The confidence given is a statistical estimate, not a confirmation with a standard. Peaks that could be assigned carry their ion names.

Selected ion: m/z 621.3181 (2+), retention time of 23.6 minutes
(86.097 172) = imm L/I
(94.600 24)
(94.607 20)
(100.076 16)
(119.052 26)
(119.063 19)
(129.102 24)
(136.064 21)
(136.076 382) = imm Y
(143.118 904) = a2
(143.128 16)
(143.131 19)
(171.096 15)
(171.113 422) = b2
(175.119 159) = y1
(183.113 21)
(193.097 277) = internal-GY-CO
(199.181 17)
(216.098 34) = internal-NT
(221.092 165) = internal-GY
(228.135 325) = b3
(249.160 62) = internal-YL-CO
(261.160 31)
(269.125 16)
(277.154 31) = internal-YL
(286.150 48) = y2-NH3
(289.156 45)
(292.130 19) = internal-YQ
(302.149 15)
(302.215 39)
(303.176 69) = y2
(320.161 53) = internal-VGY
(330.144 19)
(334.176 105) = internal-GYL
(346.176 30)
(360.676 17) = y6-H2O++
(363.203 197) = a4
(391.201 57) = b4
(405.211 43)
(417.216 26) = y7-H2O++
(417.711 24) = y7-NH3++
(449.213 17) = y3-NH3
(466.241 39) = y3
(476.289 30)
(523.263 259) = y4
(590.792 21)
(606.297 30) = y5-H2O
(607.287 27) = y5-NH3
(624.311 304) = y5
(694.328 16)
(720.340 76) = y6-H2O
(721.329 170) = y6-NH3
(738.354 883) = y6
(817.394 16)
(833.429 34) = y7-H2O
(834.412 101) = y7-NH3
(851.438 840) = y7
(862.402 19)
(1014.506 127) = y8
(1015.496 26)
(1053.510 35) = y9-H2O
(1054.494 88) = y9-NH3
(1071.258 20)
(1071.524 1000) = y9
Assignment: AVGYLNTGYQR
Reliability: 0.99
Next best: n/a
Theoretical neutral mass: 1240.6200 Da
Matched intensity: 92%
Backbone bonds with an ion: 9 of 10
Neutral mass: 1240.622 Da

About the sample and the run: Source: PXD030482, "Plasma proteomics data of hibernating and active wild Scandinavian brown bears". Taxon: Ursus arctos arctos. Plasma proteomics of wild subadult Scandinavian brown bears sampled during hibernation (winter) and in the active state (summer). Paired winter and summer samples from the same bears allow identification of proteins linked to hibernation physiology. The sample: material: blood plasma (EDTA); extract: 50K MWCO filter permeate. The protease here was trypsin. Instrument = Q Exactive HF; fragmentation = HCD.